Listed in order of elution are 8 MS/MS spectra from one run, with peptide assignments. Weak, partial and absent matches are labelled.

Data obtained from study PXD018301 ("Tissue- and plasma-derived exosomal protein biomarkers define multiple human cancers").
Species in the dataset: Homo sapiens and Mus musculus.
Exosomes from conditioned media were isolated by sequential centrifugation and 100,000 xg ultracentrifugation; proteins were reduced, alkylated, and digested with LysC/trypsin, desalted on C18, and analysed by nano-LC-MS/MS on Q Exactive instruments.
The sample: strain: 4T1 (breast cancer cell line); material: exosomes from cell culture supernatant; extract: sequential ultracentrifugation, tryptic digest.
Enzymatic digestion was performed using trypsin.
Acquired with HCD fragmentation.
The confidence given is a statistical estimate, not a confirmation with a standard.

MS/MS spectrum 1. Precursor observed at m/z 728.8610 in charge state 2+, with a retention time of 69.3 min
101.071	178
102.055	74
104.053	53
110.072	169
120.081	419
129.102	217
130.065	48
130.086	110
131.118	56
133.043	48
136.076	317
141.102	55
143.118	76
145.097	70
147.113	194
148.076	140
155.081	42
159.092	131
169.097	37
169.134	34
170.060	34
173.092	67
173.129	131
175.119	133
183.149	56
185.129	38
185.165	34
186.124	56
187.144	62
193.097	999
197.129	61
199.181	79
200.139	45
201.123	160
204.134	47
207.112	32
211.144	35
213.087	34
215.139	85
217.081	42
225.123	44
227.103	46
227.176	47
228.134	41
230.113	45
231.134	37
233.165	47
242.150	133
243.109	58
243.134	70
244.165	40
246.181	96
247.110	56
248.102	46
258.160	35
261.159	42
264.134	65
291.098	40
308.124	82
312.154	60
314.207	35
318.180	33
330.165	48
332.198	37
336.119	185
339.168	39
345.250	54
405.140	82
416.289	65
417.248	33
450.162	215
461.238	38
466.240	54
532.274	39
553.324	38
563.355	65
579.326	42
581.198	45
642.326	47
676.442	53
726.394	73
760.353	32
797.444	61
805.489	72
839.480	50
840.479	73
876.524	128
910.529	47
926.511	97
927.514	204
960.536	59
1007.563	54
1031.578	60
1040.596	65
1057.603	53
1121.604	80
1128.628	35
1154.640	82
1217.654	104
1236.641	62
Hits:
* (+57.02)-YDNMAELFAVVK (very likely)
What each peak is: 193.097 (a1), 120.081 (imm(F)), 136.076 (imm(Y)), 129.102 (y1-H2O), 450.162 (b3), 147.113 (y1), 336.119 (b2), 876.524 (y8), 130.086 (y1-NH3), 246.181 (y2), 308.124 (a2), 1121.604 (y10), 102.055 (imm(E)), 805.489 (y7), 563.355 (y5), 416.289 (y4), 1236.641 (y11), 345.250 (y3), 1007.563 (y9), 104.053 (imm(M)), 676.442 (y6), 581.198 (b4), 461.238 (int AELF), 332.198 (int LFA), 417.248 (int FAVV), 318.180 (int FAV)

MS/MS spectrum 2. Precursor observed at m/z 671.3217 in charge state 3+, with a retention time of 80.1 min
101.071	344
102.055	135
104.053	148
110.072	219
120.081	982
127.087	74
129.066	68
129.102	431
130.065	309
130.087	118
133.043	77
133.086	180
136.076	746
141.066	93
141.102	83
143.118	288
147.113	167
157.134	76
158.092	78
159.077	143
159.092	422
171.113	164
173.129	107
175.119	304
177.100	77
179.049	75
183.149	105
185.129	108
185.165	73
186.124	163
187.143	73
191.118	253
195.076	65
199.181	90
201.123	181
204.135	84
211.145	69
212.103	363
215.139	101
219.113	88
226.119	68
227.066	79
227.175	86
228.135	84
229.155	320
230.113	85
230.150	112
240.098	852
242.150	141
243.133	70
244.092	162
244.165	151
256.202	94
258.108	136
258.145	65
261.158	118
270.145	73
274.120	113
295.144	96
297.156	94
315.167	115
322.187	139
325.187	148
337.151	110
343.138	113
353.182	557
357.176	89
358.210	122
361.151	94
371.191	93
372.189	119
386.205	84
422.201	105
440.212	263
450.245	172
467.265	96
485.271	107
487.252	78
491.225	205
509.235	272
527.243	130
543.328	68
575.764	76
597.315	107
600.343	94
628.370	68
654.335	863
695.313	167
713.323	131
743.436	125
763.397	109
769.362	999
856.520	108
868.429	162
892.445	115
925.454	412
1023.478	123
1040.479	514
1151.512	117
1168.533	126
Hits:
* E(+57.02)ALSSWLQDGVDGFQFR (toss-up)
* (+57.02)-EALSSWLQDGVDGFQFR (long shot)
Same sequence; the site is what is uncertain.
What each peak is (top candidate): 769.362 (y6), 120.081 (imm(F)), 654.335 (y5), 240.098 (b2-H2O), 353.182 (b3-H2O), 1040.479 (y9), 159.092 (imm(W)), 925.454 (y8), 101.071 (imm(Q)), 175.119 (y1), 440.212 (b4-H2O), 201.123 (int LS), 450.245 (y3), 868.429 (y7), 244.092 (int QD), 159.077 (a1), 242.150 (int LQ), 322.187 (y2), 258.108 (b2), 713.323 (b6-H2O), 527.243 (b5-H2O), 1168.533 (y10), 1151.512 (y10-NH3), 343.138 (int SSW-H2O), 274.120 (int SW), 185.129 (int AL), 173.129 (int LS-CO), 597.315 (y4), 361.151 (int SSW), 371.191 (b3), 357.176 (int LQD), 230.113 (a2), 158.092 (y1-NH3), 575.764 (y10-H2O++), 157.134 (int AL-CO)

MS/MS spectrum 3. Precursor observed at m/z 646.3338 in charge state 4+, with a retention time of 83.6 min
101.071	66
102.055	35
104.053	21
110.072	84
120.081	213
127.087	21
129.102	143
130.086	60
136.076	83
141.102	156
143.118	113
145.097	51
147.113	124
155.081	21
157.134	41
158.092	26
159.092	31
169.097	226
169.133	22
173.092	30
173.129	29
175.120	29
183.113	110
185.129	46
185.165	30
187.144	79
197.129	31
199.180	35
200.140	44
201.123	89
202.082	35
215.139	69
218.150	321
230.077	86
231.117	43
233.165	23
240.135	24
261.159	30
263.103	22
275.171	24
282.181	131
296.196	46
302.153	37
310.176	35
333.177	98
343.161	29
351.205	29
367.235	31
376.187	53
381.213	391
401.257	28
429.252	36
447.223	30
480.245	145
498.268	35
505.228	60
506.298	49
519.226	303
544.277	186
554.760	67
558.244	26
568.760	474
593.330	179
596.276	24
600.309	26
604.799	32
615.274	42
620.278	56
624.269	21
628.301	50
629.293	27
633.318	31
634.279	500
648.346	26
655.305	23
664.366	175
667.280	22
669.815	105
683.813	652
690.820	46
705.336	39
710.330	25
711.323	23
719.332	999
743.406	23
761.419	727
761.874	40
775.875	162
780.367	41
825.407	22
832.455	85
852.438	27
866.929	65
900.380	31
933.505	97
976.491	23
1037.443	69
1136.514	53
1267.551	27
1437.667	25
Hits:
* (+57.02)-GDLSGHFEHVMVALVTAPALFDAK (toss-up)
* GD(+57.02)LSGHFEHVMVALVTAPALFDAK (long shot)
Same sequence; the site is what is uncertain.
What each peak is (top candidate): 719.332 (b13++), 761.419 (y7), 683.813 (b12++), 634.279 (b11++), 568.760 (b10++), 381.213 (y7++), 218.150 (y2), 519.226 (b9++), 169.097 (int AP), 120.081 (imm(F)), 544.277 (int PALFD), 593.330 (y5), 664.366 (y6), 775.875 (b14++), 141.102 (int AP-CO), 480.245 (y4), 129.102 (y1-H2O), 282.181 (int PAL), 147.113 (y1), 333.177 (y3), 933.505 (y9), 201.123 (y2-NH3), 230.077 (b2), 832.455 (y8), 110.072 (imm(H)), 1037.443 (b9), 866.929 (b16-H2O++), 130.086 (y1-NH3), 1136.514 (b10), 376.187 (int LFD), 145.097 (int TA-CO), 185.129 (int AL), 200.140 (y2-H2O), 231.117 (int VM), 157.134 (int AL-CO), 302.153 (int MVA), 429.252 (int PALF), 102.055 (imm(E)), 202.082 (a2), 900.380 (b8), 447.223 (int ALFD), 173.092 (int TA), 261.159 (int LF), 343.161 (b3), 1267.551 (b11), 1437.667 (b13), 710.330 (b13-H2O++), 240.135 (int APA), 596.276 (a6), 233.165 (int LF-CO), 743.406 (y7-H2O), 825.407 (b15++), 263.103 (int FD), 155.081 (int TA-H2O), 104.053 (imm(M)), 624.269 (b6)

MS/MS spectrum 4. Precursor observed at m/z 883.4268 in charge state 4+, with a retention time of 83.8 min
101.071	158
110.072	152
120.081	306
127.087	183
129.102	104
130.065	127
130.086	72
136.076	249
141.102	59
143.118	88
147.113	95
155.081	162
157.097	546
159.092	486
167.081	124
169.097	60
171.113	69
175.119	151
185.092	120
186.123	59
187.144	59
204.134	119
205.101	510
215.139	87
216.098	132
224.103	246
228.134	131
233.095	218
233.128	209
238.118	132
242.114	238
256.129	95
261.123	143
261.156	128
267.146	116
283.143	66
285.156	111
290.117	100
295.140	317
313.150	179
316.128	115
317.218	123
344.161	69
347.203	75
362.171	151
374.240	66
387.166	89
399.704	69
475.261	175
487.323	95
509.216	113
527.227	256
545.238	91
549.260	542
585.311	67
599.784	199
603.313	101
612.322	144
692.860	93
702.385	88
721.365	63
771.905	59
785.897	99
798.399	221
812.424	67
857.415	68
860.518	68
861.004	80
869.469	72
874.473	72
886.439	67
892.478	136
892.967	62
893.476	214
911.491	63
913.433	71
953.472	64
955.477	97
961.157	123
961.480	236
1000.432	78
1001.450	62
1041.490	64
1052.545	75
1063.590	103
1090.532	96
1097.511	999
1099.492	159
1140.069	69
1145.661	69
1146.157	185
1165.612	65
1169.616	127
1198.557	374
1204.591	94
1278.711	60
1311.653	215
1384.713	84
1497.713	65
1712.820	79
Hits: no confident match

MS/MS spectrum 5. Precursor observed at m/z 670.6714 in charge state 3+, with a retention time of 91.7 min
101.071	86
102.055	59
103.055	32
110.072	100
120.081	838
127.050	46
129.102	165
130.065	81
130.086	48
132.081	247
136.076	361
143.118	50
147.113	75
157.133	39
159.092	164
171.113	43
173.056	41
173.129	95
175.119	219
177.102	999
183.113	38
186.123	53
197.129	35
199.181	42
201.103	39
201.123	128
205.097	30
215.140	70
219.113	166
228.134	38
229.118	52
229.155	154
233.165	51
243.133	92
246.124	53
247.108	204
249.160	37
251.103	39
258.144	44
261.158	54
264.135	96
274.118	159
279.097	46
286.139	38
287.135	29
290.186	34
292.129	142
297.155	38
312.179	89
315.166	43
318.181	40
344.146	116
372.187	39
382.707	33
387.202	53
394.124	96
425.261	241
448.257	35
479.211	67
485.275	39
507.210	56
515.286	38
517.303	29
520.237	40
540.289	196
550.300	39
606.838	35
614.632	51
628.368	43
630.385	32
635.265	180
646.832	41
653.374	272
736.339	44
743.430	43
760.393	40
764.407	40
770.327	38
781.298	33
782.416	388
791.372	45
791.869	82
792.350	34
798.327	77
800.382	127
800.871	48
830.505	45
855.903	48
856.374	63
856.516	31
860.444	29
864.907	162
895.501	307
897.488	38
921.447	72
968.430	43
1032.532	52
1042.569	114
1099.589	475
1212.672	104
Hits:
* (+57.02)-FSLDDYLGFLELDLHR (very likely)
Source protein: Myoferlin (Myof, Q69ZN7)
What each peak is: 177.102 (a1), 120.081 (imm(F)), 1099.589 (y9), 782.416 (y6), 136.076 (imm(Y)), 895.501 (y7), 653.374 (y5), 425.261 (y3), 175.119 (y1), 540.289 (y4), 635.265 (b5), 274.118 (b2-H2O), 292.129 (b2), 201.123 (int SL), 344.146 (int LDD), 1042.569 (y8), 1212.672 (y10), 110.072 (imm(H)), 264.135 (a2), 394.124 (int DDY), 173.129 (int SL-CO), 243.133 (int LE), 312.179 (y2), 798.327 (b6), 215.140 (int LE-CO), 102.055 (imm(E)), 507.210 (int LDDY), 261.158 (int FL), 387.202 (b3-H2O), 229.118 (int LD), 233.165 (int FL-CO), 143.118 (int LG-CO), 279.097 (int DY), 968.430 (b8), 171.113 (int LG), 318.181 (y5-H2O++), 764.407 (y6-H2O), 520.237 (b4), 251.103 (int DY-CO), 550.300 (y9++), 183.113 (int SL-H2O), 606.838 (y10++), 448.257 (y7++), 382.707 (y6-H2O++), 205.097 (b1)

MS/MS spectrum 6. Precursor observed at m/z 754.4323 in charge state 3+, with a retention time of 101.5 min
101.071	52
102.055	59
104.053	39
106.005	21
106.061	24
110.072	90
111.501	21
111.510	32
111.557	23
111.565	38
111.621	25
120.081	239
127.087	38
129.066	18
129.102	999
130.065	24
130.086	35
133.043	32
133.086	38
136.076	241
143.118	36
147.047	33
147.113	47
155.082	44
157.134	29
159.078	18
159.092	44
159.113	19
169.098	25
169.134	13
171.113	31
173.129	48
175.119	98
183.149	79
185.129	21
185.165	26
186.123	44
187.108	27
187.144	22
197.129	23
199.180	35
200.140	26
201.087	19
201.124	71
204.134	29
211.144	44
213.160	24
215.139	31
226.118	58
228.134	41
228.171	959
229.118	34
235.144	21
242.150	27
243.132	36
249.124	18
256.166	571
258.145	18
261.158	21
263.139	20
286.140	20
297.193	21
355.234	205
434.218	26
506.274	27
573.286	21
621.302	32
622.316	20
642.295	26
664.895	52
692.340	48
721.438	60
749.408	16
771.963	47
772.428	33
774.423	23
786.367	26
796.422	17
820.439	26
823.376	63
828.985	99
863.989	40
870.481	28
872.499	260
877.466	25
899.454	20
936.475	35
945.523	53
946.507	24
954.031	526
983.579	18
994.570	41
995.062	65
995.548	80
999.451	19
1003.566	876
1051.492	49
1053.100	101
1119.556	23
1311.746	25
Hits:
* (+57.02)-VVVYSNTIQSIIAIIRAMGR (very likely)
What each peak is: 129.102 (a1), 228.171 (a2), 1003.566 (y18++), 256.166 (b2), 954.031 (y17++), 872.499 (y16++), 136.076 (imm(Y)), 355.234 (b3), 1053.100 (y19++), 828.985 (y15++), 175.119 (y1), 201.124 (int SI), 721.438 (y13++), 945.523 (y17-NH3++), 664.895 (y12++), 101.071 (imm(Q)), 173.129 (int SI-CO), 771.963 (y14++), 863.989 (y16-NH3++), 104.053 (imm(M)), 215.139 (int TI), 157.134 (int IA-CO), 242.150 (int IQ), 434.218 (y4), 1311.746 (y12-NH3), 197.129 (int TI-H2O), 187.144 (int TI-CO), 235.144 (int VY-CO), 185.129 (int IA), 263.139 (int VY), 983.579 (y9-NH3)

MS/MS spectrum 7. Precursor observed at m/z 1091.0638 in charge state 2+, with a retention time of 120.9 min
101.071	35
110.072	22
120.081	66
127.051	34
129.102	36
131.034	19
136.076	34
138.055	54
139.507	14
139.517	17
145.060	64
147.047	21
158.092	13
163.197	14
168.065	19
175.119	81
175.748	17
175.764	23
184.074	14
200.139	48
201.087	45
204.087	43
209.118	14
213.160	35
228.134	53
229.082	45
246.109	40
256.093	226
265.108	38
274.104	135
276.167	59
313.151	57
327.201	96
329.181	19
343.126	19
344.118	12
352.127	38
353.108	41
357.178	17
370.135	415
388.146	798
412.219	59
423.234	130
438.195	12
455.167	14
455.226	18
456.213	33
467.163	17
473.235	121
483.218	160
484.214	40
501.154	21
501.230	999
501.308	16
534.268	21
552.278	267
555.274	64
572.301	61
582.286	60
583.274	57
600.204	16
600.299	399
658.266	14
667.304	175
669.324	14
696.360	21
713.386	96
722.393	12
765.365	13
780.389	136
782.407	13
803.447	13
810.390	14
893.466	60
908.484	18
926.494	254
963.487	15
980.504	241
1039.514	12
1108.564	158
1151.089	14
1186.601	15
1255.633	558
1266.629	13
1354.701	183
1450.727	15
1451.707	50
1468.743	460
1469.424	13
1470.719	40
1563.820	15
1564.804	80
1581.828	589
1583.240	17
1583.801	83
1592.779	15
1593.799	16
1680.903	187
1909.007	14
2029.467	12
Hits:
* D(+57.02)TNLVLNVFQSLLDEFTR (long shot)
* (+57.02)-DTNLVLNVFQSLLDEFTR (long shot)
Same sequence; the site is what is uncertain.
What each peak is (top candidate): 501.230 (b4), 388.146 (b3), 1581.828 (y13), 1255.633 (y10), 1468.743 (y12), 370.135 (b3-H2O), 600.299 (b5), 552.278 (y4), 926.494 (b8), 980.504 (y8), 256.093 (b2-H2O), 1680.903 (y14), 1354.701 (y11), 667.304 (y5), 483.218 (b4-H2O), 1108.564 (y9), 780.389 (y6), 274.104 (b2), 423.234 (y3), 473.235 (a4), 713.386 (b6), 327.201 (int NLV), 175.119 (y1), 1564.804 (y13-NH3), 120.081 (imm(F)), 145.060 (a1), 572.301 (a5), 893.466 (y7), 582.286 (b5-H2O), 276.167 (y2), 583.274 (b5-NH3), 228.134 (int NL), 1451.707 (y12-NH3), 200.139 (int NL-CO), 246.109 (a2), 101.071 (imm(Q)), 213.160 (int LV), 696.360 (b6-NH3), 534.268 (y4-H2O), 329.181 (int TNL), 908.484 (b8-H2O), 1450.727 (y12-H2O), 963.487 (y8-NH3), 1563.820 (y13-H2O), 158.092 (y1-NH3), 782.407 (y13-H2O++)

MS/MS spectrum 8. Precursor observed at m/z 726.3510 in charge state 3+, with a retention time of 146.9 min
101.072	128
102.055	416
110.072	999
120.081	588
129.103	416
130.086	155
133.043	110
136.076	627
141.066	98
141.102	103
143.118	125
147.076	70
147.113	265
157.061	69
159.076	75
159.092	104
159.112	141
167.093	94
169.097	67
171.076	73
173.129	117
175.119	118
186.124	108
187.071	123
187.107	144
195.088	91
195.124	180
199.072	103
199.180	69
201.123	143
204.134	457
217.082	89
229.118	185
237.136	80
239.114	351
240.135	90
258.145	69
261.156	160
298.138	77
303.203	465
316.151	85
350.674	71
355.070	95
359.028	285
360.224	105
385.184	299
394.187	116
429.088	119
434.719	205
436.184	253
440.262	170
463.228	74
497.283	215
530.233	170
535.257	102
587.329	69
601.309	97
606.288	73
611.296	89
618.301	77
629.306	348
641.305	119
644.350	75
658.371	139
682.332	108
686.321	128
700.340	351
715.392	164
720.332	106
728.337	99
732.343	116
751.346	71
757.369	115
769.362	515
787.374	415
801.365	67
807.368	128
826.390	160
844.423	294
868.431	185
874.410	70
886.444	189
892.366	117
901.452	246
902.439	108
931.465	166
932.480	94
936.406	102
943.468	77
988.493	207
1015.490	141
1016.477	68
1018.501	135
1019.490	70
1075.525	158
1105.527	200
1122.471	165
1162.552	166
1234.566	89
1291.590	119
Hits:
* HTFSGVASVESSSGEAFH(+57.02)VGK (toss-up)
* HTFSGVASVESSSGE(+57.02)AFHVGK (long shot)
Same sequence; the site is what is uncertain.
What each peak is (top candidate): 110.072 (imm(H)), 120.081 (imm(F)), 769.362 (b8-H2O), 303.203 (y3), 204.134 (y2), 102.055 (imm(E)), 129.103 (y1-H2O), 787.374 (b8), 239.114 (b2), 700.340 (b7), 629.306 (b6), 385.184 (b8-H2O++), 844.423 (y7), 147.113 (y1), 901.452 (y8), 497.283 (y4), 988.493 (y9), 434.719 (b9-H2O++), 886.444 (b9), 868.431 (b9-H2O), 229.118 (int VE), 530.233 (b5), 1162.552 (y11), 715.392 (y6), 1075.525 (y10), 130.086 (y1-NH3), 187.107 (y2-NH3), 201.123 (int VE-CO), 1015.490 (b10), 187.071 (int GE), 1291.590 (y12), 394.187 (b8++), 682.332 (b7-H2O), 186.124 (y2-H2O), 199.072 (int ES-H2O), 141.066 (int AS-H2O), 601.309 (a6), 240.135 (int VAS-H2O), 611.296 (b6-H2O), 217.082 (int ES), 316.151 (int SVE), 298.138 (int SVE-H2O), 159.076 (int AS), 644.350 (y5), 350.674 (b7++), 258.145 (int VAS)